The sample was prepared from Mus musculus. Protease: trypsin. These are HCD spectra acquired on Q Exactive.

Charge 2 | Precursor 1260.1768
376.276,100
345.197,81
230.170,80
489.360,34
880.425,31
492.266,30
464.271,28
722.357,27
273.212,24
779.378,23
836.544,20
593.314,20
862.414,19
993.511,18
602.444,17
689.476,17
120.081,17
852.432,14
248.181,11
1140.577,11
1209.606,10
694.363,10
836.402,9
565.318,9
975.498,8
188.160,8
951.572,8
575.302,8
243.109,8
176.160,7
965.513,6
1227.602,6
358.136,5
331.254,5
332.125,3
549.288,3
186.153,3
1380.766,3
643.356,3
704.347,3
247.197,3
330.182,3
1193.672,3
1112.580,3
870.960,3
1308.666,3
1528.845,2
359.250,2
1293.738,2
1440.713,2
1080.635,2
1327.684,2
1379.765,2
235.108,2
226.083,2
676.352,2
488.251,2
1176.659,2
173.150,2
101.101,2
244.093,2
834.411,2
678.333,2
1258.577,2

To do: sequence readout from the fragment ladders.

In neutral form, the 2+ precursor at m/z 1260.1768 has a mass of 2518.339 Da.

y ladder, read from the C-terminal end, beginning with water plus a proton (19.018):
y1 376.276: +357.258 = K(+229.16)
y2 489.360: +113.084 = L/I
y3 602.444: +113.084 = L/I
y4 689.476: +87.032 = S
y5 836.544: +147.068 = F
y6 951.572: +115.028 = D
y8 1193.672: +242.100 = a gap, perhaps N + Q
y 1379.765: +186.093 = a gap, perhaps W, or S + V
MH+ exceeds the last y ion by 1139.58, corresponding to a gap, not read here

Beginning at a proton (1.007), read the b ions from the N-terminus:
b1 345.197: +344.190 = D with the terminal +229.16
b2 492.266: +147.069 = F
b3 593.314: +101.048 = T
b4 722.357: +129.043 = E
b5 779.378: +57.021 = G
b6 880.425: +101.047 = T
b7 993.511: +113.086 = L/I
b8 1140.577: +147.066 = F
b9 1227.602: +87.025 = S
b11 1440.713: +213.111 = a gap, perhaps G + R, or N + V

From b 1227.602, y 1193.672 and the neutral mass: 99.08 = V
From b 1440.713, y 1193.672 and the neutral mass: 114.03 = N
From b 1440.713, y 951.572 and the neutral mass: 128.07 = Q

(+229.16)-DFTEGTLFSVNQDFSLIK(+229.16), calculated mass 2518.336 Da, is the peptide that was matched. Telling L from I takes more than these masses.

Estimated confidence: confident, 99%
Ions assigned:
376.276  y1
345.197  b1
230.170  intact tag
489.360  y2
880.425  b6
492.266  b2
464.271  a2
722.357  b4
779.378  b5
836.544  y5
593.314  b3
862.414  b6-H2O
993.511  b7
602.444  y3
689.476  y4
120.081  imm F
852.432  a6
1140.577  b8
1209.606  b9-H2O
694.363  a4
565.318  a3
975.498  b7-H2O
951.572  y6
575.302  b3-H2O
243.109  int NQ
965.513  a7
1227.602  b9
358.136  int NQD
1380.766  y10 isotope
704.347  b4-H2O
1193.672  y8
1112.580  a8
1308.666  b10-H2O
359.250  y1-NH3
1440.713  b11
1379.765  y10
235.108  int FS
244.093  int QD